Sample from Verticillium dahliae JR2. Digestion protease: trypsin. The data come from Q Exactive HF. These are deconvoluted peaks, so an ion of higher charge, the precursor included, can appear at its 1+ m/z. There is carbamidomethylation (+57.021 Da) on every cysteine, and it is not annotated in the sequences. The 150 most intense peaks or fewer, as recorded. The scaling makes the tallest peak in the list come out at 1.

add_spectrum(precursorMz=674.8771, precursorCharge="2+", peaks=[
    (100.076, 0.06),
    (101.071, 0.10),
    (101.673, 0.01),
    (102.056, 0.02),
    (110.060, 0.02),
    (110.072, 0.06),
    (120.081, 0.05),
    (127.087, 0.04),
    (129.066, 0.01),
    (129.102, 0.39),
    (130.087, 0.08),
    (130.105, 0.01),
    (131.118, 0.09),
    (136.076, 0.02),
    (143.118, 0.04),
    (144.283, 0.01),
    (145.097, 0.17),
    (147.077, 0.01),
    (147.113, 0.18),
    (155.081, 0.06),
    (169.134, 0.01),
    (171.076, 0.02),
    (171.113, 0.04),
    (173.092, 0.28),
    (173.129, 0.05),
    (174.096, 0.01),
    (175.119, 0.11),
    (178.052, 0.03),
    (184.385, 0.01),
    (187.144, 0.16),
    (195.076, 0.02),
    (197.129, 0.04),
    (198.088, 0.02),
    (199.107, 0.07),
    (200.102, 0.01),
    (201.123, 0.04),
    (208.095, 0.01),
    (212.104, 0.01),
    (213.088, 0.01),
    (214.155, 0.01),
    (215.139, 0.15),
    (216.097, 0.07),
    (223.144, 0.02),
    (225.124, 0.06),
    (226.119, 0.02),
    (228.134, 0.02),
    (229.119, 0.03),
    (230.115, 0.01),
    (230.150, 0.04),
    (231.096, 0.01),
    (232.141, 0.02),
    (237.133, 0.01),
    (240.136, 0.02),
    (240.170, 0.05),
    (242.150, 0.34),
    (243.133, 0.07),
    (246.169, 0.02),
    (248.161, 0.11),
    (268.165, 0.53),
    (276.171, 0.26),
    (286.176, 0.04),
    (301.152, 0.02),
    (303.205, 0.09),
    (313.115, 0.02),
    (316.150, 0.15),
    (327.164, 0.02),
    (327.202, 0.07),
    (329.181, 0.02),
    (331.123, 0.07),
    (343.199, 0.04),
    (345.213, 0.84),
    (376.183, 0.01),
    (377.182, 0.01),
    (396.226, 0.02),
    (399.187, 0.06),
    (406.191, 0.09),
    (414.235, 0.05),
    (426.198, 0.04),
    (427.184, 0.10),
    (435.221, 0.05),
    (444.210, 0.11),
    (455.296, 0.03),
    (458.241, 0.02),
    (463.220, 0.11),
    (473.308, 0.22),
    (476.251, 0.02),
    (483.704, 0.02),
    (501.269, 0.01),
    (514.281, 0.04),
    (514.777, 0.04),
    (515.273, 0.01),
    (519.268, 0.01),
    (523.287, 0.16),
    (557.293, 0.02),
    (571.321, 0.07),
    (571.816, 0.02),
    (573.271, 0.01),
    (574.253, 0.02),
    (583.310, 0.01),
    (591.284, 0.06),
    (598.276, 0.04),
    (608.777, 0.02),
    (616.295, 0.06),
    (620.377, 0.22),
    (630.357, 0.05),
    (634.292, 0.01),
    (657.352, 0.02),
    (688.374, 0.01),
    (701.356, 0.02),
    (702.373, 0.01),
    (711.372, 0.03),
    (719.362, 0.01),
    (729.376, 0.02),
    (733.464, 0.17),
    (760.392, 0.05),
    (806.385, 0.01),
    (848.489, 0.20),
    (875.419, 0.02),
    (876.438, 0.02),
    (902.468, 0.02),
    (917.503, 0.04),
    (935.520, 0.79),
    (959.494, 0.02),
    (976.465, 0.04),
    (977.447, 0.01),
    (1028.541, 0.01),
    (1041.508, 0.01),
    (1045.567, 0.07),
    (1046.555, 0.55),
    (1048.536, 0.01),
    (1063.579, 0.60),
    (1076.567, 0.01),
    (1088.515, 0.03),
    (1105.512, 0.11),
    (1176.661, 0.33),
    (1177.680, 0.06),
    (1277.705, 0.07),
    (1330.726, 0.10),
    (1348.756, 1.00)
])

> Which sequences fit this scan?
ATIQSDIFKPTK
Assignment confidence: 0.99

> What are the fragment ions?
[(1348.756, "precursor+"), (345.213, "y3+"), (935.520, "y8+"), (1063.579, "y9+"), (1046.555, "y9-NH3+"), (268.165, "b3-H2O+"), (129.102, "y1-H2O+"), (242.150, "int. IQ"), (1176.661, "y10+"), (173.092, "b2+"), (276.171, "int. FK"), (473.308, "y4+"), (620.377, "y5+"), (848.489, "y7+"), (147.113, "y1+"), (145.097, "a2+"), (733.464, "y6+"), (187.144, "int. TI-CO"), (523.287, "y9-H2O++"), (316.150, "int. SDI"), (215.139, "int. TI"), (444.210, "int. IQSD"), (248.161, "y2+"), (463.220, "int. SDIF"), (101.071, "imm Q"), (130.087, "y1-NH3+"), (331.123, "int. QSD"), (1045.567, "y9-H2O+"), (1277.705, "y11+"), (216.097, "int. QS"), (327.202, "y3-H2O+"), (199.107, "int. PT"), (155.081, "b2-H2O+"), (616.295, "b6+"), (120.081, "imm F"), (630.357, "y11-H2O++"), (414.235, "b4+"), (286.176, "b3+"), (917.503, "y8-H2O+"), (197.129, "int. TI-H2O"), (171.113, "int. PT-CO"), (343.199, "int. TIQ"), (201.123, "int. DI-CO"), (230.150, "y2-H2O+"), (229.119, "int. DI"), (455.296, "y4-H2O+"), (711.372, "b7-H2O+"), (313.115, "int. QSD-H2O"), (198.088, "int. QS-H2O"), (329.181, "int. IQS"), (729.376, "b7+"), (396.226, "b4-H2O+"), (501.269, "b5+"), (174.096, "b2+ isotope"), (130.105, "y1-H2O+ isotope"), (214.155, "int. IQ-CO")]

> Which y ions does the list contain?
y1, y2, y3, y4, y5, y6, y7, y8, y9, y10 and y11.

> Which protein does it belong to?
Isocitrate dehydrogenase [NAD] subunit 1, mitochondrial (BJF96_g6384, A0A2J8BZZ0), residues 31 to 42.

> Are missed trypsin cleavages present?
Missed cleavages: none.

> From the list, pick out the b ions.
b2, b3, b4, b5, b6 and b7.